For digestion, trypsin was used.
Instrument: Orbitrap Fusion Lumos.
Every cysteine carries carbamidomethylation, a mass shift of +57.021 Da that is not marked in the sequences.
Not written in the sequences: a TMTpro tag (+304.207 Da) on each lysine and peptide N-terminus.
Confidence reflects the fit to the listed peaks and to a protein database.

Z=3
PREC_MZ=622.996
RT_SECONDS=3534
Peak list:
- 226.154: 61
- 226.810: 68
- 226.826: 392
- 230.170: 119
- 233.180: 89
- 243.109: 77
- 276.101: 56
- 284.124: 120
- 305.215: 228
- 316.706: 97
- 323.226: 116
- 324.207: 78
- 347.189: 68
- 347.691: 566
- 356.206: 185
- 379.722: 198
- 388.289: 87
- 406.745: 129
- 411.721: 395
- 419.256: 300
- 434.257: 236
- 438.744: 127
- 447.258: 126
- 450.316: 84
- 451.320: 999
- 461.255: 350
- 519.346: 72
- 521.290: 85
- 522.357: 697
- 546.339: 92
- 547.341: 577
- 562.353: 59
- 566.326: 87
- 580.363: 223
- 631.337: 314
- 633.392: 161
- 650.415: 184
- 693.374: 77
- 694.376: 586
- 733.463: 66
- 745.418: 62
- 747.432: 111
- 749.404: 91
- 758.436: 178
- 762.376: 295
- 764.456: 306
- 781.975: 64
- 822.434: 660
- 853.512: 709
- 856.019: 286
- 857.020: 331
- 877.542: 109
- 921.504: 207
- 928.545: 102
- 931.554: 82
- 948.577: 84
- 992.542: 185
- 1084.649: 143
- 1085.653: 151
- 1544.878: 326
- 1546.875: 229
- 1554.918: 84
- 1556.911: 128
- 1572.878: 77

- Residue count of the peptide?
  11 amino acid residues.

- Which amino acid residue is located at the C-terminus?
  K, lysine.

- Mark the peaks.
  intact tag = 305.215, b1 = 419.256, y1 = 451.320, y2-H2O = 562.353, y2 = 580.363, b3 = 631.337, b4 = 762.376

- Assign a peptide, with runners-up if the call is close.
  NPDMPADELEK
Certainty: 0.98
Further peaks fit a co-eluting peptide: EIM(ox)QVALNQAK [z=3] - y2 = 522.357, b2 = 547.341, y3 = 650.415, b3 = 694.376, y4 = 764.456, b4 = 822.434, y5 = 877.542, b5 = 921.504, y6 = 948.577, b6 = 992.542